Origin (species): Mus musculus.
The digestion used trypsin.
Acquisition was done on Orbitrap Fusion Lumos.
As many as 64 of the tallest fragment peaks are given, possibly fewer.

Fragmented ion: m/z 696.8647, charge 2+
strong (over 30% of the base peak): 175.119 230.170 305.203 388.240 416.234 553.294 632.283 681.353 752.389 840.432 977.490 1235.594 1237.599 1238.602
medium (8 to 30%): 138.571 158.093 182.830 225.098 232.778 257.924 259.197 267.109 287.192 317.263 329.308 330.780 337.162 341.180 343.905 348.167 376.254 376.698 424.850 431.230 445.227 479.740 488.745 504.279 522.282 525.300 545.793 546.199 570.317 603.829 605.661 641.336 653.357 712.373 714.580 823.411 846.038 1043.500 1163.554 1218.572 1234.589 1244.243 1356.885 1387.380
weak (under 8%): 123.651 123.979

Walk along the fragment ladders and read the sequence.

A precursor at m/z 696.8647 with charge 2+ means a neutral mass of 1391.715 Da.

Start at 19.018 (water plus a proton) and follow the y series from the C-terminus:
y1 175.119: +156.101 = R
y(n) 504.279: +329.160 = an unresolved gap
y(n) 641.336: +137.057 = H
y(n) 712.373: +71.037 = A
y(n) 840.432: +128.059 = Q
y(n) 977.490: +137.058 = H
Taking the last y ion from MH+ leaves 415.23 = maybe W, or A + D, or E + G, after taking off the terminal +229.16; order not shown

b ladder, starting at 1.007 for a proton, read from the N-terminus:
b1 287.192: +286.185 = G with the terminal +229.16
b2 416.234: +129.042 = possibly E
b3 553.294: +137.060 = H
b4 681.353: +128.059 = Q
b5 752.389: +71.036 = A

From these steps alone: (+229.16)-G[129.042 Da]HQAH[329.160 Da]R.

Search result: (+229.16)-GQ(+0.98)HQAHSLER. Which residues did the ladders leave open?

The gap of 129.042 is Q(+0.98), calculated 129.043.
The gap of 329.160 is SLE, calculated 329.159.
Total: 1391.711 Da calculated, 1391.715 Da from the precursor.

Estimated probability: 99%
Labelled peaks:
- 158.093: y1-NH3
- 175.119: y1
- 225.098: internal HS
- 230.170: cleaved tag
- 259.197: a1
- 267.109: internal Q(+0.98)H
- 287.192: b1
- 337.162: internal HQA
- 376.698: b5^2
- 388.240: a2
- 416.234: b2
- 445.227: b6^2
- 479.740: b7-H2O^2
- 488.745: b7^2
- 504.279: y4
- 525.300: a3
- 553.294: b3
- 641.336: y5
- 653.357: a4
- 681.353: b4
- 712.373: y6
- 752.389: b5
- 823.411: y7-NH3
- 840.432: y7
- 977.490: y8